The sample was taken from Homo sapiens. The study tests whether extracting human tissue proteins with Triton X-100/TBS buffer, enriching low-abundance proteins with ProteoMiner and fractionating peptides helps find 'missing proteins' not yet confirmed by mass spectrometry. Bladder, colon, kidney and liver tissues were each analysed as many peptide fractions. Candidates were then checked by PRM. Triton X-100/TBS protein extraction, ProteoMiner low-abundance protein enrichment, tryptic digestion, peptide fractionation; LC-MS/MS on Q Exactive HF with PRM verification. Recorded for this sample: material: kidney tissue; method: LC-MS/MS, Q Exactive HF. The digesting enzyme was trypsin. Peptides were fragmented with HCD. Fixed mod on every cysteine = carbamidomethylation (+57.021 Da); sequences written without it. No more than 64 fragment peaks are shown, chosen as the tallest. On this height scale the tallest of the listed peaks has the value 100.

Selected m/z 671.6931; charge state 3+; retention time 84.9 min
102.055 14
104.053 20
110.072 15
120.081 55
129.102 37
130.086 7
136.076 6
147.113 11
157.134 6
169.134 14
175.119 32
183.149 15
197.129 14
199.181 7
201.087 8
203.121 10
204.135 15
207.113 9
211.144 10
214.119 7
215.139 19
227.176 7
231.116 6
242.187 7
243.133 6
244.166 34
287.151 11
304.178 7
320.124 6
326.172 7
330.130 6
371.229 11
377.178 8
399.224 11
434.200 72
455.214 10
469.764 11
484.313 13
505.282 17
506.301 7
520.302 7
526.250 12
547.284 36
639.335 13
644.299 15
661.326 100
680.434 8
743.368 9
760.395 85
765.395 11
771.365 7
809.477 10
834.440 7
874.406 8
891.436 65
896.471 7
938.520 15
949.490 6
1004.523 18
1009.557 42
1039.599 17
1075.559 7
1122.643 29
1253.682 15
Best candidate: LKELPVEEALMVNLGSDR
Assignment confidence: 98%
Modified residues: none; Calculated monoisotopic mass: 2012.0612 Da; Precursor error: -1.9 ppm; Share of listed intensity explained: 73%; Backbone bonds with an ion: 14 of 17; Precursor neutral mass: 2012.057 Da
Ions assigned: 102.055 Imm-E, 104.053 Imm-M, 169.134 int PV-CO, 175.119 y1, 183.149 int LP-CO, 197.129 int PV, 201.087 int EA, 203.121 int MV-CO, 211.144 int LP, 214.119 int VN, 215.139 int EL-CO, 231.116 int MV, 242.187 b2, 243.133 int EL, 326.172 int PVE, 330.130 int EEA, 371.229 b3, 377.178 y3, 434.200 y4, 455.214 int PVEE, 469.764 b8++, 484.313 b4, 505.282 b9++, 526.250 int PVEEA, 547.284 y5, 639.335 int PVEEAL, 644.299 y6-NH3, 661.326 y6, 680.434 b6, 743.368 y7-NH3, 760.395 y7, 809.477 b7, 874.406 y8-NH3, 891.436 y8, 938.520 b8, 1004.523 y9, 1009.557 b9, 1075.559 y10, 1122.643 b10, 1253.682 b11